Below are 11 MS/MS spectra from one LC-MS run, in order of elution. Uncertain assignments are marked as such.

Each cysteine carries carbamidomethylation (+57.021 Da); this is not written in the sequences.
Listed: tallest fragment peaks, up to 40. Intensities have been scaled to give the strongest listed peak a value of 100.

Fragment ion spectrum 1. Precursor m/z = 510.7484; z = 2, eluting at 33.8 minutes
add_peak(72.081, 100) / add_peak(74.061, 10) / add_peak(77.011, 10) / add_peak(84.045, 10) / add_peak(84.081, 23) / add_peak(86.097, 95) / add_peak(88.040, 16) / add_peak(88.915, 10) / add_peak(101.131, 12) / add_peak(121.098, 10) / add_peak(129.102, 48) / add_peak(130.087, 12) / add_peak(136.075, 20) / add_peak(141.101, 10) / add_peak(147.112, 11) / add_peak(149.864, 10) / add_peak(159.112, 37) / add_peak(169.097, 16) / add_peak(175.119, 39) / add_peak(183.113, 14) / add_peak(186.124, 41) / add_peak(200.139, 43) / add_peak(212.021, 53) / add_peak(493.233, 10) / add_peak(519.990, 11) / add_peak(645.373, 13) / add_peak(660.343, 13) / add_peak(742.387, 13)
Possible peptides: none found

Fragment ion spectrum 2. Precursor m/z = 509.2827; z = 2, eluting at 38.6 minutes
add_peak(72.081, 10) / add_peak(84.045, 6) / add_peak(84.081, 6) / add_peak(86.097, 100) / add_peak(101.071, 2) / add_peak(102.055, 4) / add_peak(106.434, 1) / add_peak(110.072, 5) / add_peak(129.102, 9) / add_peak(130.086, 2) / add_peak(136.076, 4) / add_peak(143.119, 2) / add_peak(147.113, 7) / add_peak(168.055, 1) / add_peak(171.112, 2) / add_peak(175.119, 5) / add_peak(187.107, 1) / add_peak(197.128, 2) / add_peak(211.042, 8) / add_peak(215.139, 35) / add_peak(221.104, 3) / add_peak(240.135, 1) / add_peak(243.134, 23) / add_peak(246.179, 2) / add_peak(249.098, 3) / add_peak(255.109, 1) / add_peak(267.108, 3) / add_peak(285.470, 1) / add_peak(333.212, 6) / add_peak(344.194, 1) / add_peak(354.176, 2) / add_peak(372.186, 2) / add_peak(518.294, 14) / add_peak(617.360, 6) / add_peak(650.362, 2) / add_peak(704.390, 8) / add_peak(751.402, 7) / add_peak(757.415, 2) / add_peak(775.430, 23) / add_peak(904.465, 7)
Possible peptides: no reliable match

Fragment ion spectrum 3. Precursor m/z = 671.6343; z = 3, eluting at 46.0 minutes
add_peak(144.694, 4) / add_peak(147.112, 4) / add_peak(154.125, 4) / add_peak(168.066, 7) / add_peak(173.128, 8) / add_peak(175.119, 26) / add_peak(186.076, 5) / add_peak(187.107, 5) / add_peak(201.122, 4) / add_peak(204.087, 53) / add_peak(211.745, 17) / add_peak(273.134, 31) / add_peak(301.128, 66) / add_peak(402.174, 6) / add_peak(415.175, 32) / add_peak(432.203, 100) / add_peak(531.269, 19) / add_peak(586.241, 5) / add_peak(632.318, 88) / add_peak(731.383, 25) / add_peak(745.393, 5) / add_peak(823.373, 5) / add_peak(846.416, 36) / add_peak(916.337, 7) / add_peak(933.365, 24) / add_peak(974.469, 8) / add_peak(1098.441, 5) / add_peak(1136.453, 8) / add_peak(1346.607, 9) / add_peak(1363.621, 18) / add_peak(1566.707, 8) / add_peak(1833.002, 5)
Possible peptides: none found

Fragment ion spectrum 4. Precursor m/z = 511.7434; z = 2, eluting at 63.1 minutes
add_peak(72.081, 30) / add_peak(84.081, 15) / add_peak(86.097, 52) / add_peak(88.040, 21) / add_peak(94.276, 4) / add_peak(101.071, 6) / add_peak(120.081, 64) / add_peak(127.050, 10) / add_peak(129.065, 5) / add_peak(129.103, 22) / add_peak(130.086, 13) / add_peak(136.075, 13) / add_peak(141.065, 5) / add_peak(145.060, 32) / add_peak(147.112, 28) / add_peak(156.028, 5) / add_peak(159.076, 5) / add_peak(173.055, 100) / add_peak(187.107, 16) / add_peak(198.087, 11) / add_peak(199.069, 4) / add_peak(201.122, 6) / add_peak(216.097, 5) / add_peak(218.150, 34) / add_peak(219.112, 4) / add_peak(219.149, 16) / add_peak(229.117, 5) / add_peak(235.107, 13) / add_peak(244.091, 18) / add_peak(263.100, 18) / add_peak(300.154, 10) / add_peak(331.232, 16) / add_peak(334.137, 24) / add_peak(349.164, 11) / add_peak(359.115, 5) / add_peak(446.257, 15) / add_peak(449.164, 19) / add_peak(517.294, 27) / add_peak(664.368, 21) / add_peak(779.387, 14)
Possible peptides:
  DGADFADIAK | firm
PTMs: none | Calculated mass: 1021.4716 Da | Order not shown by the fragments: D1-G2
Labelled peaks:
y1 +K: 147.11
y2 +A: 218.15
y3 +I: 331.23
y4 +D: 446.26
y5 +A: 517.29
y6 +F: 664.37
y7 +D: 779.39
b2 +DG: 173.06
b3 +A: 244.09
b4 +D: 359.12
y1-H2O: 129.10
y1-NH3: 130.09
y2-NH3: 201.12
a1: 88.04
a2: 145.06
a3: 216.10
int(GA-CO): 101.07
int(GA): 129.07
int(FA): 219.11
int(DI): 229.12
int(DF-CO): 235.11
int(DF): 263.10
int(ADI): 300.15
int(ADF): 334.14
int(DFAD): 449.16
imm. K-NH3: 84.08
imm. L/I: 86.10
imm. F: 120.08

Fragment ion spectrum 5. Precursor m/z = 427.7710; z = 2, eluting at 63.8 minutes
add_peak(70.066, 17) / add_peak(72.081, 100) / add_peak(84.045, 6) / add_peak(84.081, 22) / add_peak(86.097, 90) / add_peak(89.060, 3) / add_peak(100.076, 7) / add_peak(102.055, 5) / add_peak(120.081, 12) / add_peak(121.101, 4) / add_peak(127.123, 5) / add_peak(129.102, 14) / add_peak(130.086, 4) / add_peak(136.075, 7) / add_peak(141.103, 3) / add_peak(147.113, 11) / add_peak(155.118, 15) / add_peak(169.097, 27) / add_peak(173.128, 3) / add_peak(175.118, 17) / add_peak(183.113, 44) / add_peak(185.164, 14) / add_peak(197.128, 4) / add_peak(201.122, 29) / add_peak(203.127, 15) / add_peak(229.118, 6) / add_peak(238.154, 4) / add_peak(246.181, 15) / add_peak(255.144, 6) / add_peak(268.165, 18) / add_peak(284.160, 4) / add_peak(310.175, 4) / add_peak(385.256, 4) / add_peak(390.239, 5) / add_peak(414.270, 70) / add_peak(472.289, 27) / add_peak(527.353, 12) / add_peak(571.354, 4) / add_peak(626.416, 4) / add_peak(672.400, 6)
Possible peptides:
  VEVLPGIK | fair
Labelled peaks:
y1 +K: 147.11
y4 +PGI: 414.27
y5 +L: 527.35
y6 +V: 626.42
b2 +VE: 229.12
y1-H2O: 129.10
y1-NH3: 130.09
b3-H2O: 310.18
a2: 201.12
int(LPG): 268.17
imm. P: 70.07
imm. V: 72.08
imm. E-H2O: 84.05
imm. K-NH3: 84.08
imm. L/I: 86.10
imm. E: 102.06

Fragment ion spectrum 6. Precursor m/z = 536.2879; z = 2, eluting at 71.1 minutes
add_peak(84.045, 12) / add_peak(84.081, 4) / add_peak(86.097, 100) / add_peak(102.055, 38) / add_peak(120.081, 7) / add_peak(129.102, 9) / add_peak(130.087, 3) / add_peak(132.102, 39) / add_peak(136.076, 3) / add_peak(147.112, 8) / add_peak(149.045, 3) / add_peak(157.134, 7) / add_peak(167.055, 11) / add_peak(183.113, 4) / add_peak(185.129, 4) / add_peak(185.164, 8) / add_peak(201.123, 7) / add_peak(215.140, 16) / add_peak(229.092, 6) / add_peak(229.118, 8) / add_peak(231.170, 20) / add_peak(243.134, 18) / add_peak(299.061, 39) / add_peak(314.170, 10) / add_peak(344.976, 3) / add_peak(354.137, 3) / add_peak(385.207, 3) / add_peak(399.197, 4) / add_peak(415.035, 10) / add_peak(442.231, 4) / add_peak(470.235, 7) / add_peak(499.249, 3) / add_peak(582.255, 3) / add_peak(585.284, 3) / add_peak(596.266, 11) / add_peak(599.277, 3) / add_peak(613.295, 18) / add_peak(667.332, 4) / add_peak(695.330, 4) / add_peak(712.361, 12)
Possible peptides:
  IEAAGGNVEVI | firm
PTMs: none | Calculated mass: 1070.5608 Da | Order not shown by the fragments: I1-E2
Labelled peaks:
y1 +I: 132.10
y2 +V: 231.17
b2 +IE: 243.13
b3 +A: 314.17
b4 +A: 385.21
b5 +G: 442.23
b6 +G: 499.25
b7 +N: 613.30
b8 +V: 712.36
b7-NH3: 596.27
b8-NH3: 695.33
a2: 215.14
int(VE-CO): 201.12
int(GGN): 229.09
int(VE): 229.12
imm. E-H2O: 84.05
imm. L/I: 86.10
imm. E: 102.06

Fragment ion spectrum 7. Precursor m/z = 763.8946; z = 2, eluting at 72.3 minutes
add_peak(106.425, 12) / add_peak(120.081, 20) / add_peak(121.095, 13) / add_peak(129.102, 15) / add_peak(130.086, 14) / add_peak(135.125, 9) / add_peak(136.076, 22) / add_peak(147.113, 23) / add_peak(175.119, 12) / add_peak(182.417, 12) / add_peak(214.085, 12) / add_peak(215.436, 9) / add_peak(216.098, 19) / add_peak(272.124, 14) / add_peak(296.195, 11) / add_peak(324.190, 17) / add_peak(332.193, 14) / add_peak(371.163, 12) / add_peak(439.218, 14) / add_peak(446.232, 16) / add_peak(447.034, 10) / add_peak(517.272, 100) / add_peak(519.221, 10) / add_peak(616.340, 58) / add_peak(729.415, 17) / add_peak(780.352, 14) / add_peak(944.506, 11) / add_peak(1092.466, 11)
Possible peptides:
  (pyro)-QLVDGSNTLVANNAK | firm
PTMs: cyclisation to pyroglutamate on the N-terminus | Calculated mass: 1525.7736 Da | Order not shown by the fragments: Q1-V3, G5-S6, N7-T8, N13-A14
Labelled peaks:
y1 +K: 147.11
y3 +NA: 332.19
y4 +N: 446.23
y5 +A: 517.27
y6 +V: 616.34
y7 +L: 729.42
y9 +NT: 944.51
b3 +(pyro)-QLV: 324.19
b4 +D: 439.22
y1-H2O: 129.10
y1-NH3: 130.09
b8-H2O: 780.35
a3: 296.20
int(NT): 216.10
int(VDG): 272.12

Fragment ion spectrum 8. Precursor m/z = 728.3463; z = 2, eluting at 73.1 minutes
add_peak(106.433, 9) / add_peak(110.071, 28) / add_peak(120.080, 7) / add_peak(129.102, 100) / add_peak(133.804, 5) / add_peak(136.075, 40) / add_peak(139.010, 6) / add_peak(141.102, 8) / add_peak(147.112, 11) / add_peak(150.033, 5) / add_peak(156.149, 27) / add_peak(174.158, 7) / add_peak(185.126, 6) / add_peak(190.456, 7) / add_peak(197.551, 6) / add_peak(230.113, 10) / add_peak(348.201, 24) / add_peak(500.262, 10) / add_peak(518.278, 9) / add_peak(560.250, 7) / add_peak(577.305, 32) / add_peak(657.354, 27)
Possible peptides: unassigned

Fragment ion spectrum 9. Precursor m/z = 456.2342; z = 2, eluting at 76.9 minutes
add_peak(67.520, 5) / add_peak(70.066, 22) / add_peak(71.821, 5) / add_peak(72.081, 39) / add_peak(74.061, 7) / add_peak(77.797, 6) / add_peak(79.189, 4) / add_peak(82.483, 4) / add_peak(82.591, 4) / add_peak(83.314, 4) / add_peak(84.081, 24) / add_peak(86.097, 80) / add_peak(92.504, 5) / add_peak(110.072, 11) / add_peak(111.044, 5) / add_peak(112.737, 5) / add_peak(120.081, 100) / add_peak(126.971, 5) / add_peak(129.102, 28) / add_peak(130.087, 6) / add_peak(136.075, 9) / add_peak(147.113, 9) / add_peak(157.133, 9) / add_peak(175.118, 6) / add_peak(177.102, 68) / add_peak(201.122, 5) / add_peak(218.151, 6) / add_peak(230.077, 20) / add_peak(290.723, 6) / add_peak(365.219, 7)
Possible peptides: not identified

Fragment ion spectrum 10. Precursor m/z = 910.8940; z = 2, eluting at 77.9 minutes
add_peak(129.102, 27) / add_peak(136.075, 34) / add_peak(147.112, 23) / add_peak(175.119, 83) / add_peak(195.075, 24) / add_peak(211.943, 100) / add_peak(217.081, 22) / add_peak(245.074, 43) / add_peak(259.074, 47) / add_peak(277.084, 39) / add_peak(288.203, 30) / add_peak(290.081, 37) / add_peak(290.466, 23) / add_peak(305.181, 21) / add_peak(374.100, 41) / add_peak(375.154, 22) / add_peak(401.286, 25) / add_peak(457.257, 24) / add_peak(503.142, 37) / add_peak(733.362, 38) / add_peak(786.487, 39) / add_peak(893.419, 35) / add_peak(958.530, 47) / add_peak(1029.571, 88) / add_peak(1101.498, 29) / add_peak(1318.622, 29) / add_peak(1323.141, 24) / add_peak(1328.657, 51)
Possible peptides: no confident match

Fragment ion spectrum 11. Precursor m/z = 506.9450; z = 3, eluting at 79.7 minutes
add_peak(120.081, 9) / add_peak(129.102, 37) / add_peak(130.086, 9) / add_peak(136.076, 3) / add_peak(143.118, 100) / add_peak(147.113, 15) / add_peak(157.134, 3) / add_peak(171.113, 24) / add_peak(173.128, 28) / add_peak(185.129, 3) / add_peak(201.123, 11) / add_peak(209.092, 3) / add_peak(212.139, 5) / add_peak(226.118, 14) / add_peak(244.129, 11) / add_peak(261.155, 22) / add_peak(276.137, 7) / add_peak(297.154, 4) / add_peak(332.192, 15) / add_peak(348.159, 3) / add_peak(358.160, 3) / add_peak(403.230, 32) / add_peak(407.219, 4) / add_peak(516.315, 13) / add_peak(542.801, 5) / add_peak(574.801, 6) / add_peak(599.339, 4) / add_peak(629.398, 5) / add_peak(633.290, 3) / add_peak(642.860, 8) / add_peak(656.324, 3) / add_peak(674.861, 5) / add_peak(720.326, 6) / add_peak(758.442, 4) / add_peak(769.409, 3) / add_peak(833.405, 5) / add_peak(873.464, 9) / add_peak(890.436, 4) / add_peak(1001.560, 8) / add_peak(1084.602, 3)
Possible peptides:
  AVSLM(ox)KDELIAANK | firm
PTMs: oxidation on M5 | Calculated mass: 1517.8123 Da | Order not shown by the fragments: A1-V2, S3-L4
Labelled peaks:
y1 +K: 147.11
y2 +N: 261.16
y3 +A: 332.19
y4 +A: 403.23
y5 +I: 516.32
y6 +L: 629.40
y7 +E: 758.44
y8 +D: 873.46
y9 +K: 1001.56
y10++ +M(ox): 574.80
y12++ +SL: 674.86
b2 +AV: 171.11
b8: 890.44
y1-H2O: 129.10
y1-NH3: 130.09
y2-NH3: 244.13
y10-CH4SO: 1084.60
y10-CH4SO++: 542.80
y12-CH4SO++: 642.86
a2: 143.12
int(IA-CO): 157.13
int(SL-CO): 173.13
int(IA): 185.13
int(SL): 201.12
int(M(ox)K): 276.14
int(SLM(ox)): 348.16
int(DEL): 358.16

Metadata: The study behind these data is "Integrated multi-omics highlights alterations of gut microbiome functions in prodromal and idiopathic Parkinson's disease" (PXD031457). Sample conditions: organism: human gut metagenome; material: feces; clinical group: idiopathic REM sleep behaviour disorder. Digested with trypsin. The peptides were measured on Q Exactive HF.